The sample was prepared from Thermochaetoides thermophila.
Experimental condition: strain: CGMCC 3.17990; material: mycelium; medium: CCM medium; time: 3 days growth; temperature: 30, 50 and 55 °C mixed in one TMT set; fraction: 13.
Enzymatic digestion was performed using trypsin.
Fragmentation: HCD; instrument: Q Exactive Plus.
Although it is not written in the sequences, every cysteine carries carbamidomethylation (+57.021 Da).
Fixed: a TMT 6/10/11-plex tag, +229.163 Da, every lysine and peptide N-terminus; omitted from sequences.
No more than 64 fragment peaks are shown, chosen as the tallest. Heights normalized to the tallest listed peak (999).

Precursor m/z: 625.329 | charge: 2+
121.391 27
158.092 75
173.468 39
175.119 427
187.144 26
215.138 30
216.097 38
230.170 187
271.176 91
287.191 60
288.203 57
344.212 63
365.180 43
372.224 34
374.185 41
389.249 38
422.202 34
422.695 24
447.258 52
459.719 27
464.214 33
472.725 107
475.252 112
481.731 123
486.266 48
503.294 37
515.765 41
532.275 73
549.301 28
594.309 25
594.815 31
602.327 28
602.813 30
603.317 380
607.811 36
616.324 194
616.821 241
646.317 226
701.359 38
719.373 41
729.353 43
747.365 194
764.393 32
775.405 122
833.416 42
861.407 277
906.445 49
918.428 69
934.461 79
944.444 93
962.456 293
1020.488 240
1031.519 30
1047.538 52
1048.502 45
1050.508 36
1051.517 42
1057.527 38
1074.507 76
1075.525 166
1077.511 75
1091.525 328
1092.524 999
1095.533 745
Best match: GGMGNTNTLR, 99%
Formula: C47[13C]4H89N16[15N]O17S; Calculated mass: 1248.6448 Da; Bond coverage: 9 of 9; Neutral mass: 1248.643 Da; Stretches of unproven order: none
Interpreted peaks:
121.391 27 none
158.092 75 y1-NH3
173.468 39 none
175.119 427 y1
187.144 26 internal TL-CO
215.138 30 internal TL
216.097 38 internal NT
230.170 187 whole tag
271.176 91 y2-NH3
287.191 60 b1
288.203 57 y2
344.212 63 b2
365.180 43 none
372.224 34 y3-NH3
374.185 41 none
389.249 38 y3
422.202 34 none
422.695 24 none
447.258 52 a3
459.719 27 none
464.214 33 none
472.725 107 none
475.252 112 b3
481.731 123 none
486.266 48 y4-NH3
503.294 37 y4
515.765 41 none
532.275 73 b4
549.301 28 none
594.309 25 none
594.815 31 none
602.327 28 none
602.813 30 none
603.317 380 none
607.811 36 none
616.324 194 precursor-H2O^2+
616.821 241 precursor-NH3^2+
646.317 226 b5
701.359 38 y6-NH3
719.373 41 a6
729.353 43 b6-H2O
747.365 194 b6
764.393 32 none
775.405 122 y7
833.416 42 a7
861.407 277 b7
906.445 49 y8
918.428 69 none
934.461 79 a8
944.444 93 b8-H2O
962.456 293 b8
1020.488 240 none
1031.519 30 none
1047.538 52 none
1048.502 45 none
1050.508 36 none
1051.517 42 none
1057.527 38 b9-H2O
1074.507 76 none
1075.525 166 none
1077.511 75 none
1091.525 328 none
1092.524 999 none
1095.533 745 none